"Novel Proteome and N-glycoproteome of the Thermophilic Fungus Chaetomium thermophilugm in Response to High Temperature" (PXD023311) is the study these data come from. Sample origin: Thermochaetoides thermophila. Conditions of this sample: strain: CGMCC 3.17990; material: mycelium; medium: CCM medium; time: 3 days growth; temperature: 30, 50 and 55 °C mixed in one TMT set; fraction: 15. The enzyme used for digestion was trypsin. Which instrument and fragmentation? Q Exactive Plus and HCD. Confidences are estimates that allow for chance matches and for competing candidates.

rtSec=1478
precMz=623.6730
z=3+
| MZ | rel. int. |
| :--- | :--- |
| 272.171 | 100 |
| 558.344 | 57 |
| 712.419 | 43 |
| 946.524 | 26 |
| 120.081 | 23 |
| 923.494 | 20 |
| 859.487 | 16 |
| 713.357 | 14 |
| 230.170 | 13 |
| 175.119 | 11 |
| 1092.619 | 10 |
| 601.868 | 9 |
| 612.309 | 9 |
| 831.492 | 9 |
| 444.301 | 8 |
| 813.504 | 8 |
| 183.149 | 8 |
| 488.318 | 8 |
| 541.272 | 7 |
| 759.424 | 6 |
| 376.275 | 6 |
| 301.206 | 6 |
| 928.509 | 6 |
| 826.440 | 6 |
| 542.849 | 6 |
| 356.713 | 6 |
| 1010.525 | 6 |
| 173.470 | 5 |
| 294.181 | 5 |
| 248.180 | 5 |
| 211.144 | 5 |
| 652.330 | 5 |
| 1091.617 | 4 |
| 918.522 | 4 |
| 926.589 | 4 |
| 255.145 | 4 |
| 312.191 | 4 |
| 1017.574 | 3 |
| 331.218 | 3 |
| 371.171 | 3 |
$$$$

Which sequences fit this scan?
(tmt)-TLNPGFSPLTAGPDPR, almost certain

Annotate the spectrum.
y1+ 175.12
y2+ 272.17
y5+ 541.27
y6+ 612.31
y7+ 713.36
y8+ 826.44
y9+ 923.49
y10+ 1010.53
b1+ 331.22
b2+ 444.30
b3+ 558.34
b5+ 712.42
b6+ 859.49
b7+ 946.52
y2-NH3+ 255.15
b7-H2O+ 928.51
a6+ 831.49
a7+ 918.52
internal PL-CO 183.15
internal PL 211.14
internal PLT-H2O 294.18
internal PLT 312.19
imm F 120.08
intact tag 230.17